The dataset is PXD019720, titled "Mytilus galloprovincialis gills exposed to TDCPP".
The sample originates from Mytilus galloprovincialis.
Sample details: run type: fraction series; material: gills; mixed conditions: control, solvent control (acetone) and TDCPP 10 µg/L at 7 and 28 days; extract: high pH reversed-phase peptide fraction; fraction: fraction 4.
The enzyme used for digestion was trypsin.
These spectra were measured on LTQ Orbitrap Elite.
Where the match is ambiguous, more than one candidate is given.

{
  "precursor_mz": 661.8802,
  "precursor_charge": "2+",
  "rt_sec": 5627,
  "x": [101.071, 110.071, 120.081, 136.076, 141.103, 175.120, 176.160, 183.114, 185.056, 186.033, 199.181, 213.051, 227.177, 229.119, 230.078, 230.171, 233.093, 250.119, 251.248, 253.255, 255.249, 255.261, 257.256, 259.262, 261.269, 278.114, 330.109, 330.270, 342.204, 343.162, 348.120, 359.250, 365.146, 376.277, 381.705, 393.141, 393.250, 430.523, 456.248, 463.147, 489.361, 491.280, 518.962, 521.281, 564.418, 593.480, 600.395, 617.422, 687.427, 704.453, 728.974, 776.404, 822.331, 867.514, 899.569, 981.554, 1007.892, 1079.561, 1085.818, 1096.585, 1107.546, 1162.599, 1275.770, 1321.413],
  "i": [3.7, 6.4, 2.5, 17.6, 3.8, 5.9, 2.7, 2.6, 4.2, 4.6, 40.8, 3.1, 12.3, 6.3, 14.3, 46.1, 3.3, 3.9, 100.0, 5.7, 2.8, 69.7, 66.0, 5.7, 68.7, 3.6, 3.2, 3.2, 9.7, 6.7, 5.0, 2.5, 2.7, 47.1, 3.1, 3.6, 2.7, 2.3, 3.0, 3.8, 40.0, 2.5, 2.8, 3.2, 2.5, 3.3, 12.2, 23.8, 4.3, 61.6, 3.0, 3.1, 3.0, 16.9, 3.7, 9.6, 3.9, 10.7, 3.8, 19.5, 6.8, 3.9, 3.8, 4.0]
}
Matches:
#1 IIDNYSQLK(tmt) (near certain, 99%)
Precursor mass error: +1.1 ppm
Explained intensity: 46%
Bond coverage: 7 of 8
Protein match: Uncharacterized protein (MGAL_10B005637, A0A8B6FYG0)
Organism: Mytilus galloprovincialis
Observed mass: 1321.746 Da
Fragment annotation: {"y1": 376.28, "y2": 489.36, "y3": 617.42, "y4": 704.45, "y5": 867.51, "y6": 981.55, "y6 2+": 491.28, "y7": 1096.59, "b2": 227.18, "b3": 342.20, "b4": 456.25, "y1-NH3": 359.25, "y3-NH3": 600.40, "y4-NH3": 687.43, "y7-NH3": 1079.56, "a2": 199.18, "internal IDN": 343.16, "internal NYS": 365.15, "internal DNY": 393.14, "imm Q": 101.07, "imm Y": 136.08, "cleaved tag": 230.17}